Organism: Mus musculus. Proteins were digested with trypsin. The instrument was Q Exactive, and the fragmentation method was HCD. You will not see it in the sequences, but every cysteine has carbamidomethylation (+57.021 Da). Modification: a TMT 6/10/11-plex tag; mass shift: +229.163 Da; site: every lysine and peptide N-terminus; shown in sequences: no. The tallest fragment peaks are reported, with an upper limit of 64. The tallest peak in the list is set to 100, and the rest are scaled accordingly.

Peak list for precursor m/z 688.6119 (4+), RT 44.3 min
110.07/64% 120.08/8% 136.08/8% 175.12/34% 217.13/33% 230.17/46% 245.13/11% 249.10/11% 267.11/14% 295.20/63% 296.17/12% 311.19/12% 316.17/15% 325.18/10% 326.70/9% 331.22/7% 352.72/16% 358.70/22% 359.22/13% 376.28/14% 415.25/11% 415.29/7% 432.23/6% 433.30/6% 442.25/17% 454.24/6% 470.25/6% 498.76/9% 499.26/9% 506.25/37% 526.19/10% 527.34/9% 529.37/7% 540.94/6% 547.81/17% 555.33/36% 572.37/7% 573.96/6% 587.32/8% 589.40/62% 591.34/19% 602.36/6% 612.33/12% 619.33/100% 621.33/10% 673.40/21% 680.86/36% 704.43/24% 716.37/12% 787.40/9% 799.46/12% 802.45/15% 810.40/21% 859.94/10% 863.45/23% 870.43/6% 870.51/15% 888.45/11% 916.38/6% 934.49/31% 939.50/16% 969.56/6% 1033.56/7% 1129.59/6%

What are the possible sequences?
EM[+15.9949]IPFAVVGSDHEYQVN[+0.9840]GKR
Conf.: firm

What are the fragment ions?
110.07 immonium H | 120.08 immonium F | 136.08 immonium Y | 175.12 y1 | 217.13 internal-PF-CO | 230.17 intact tag | 245.13 internal-PF | 249.10 internal-HE-H2O | 267.11 internal-HE | 295.20 y3(2+) | 311.19 y6(3+) | 316.17 internal-PFA | 331.22 a1 | 352.72 y4(2+) | 359.22 b1 | 415.29 internal-GK | 442.25 b2-CH4SO | 454.24 y9(3+) | 506.25 b2 | 547.81 y7(2+) | 555.33 b3-CH4SO | 572.37 y3-NH3 | 589.40 y3 | 591.34 a3 | 612.33 y8(2+) | 619.33 b3 | 680.86 y9(2+) | 704.43 y4 | 799.46 b5-CH4SO | 810.40 y12(2+) | 859.94 y13(2+) | 863.45 b5 | 934.49 b6 | 969.56 b7-CH4SO | 1033.56 b7

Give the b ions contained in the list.
b1, b2, b3, b5, b6 and b7.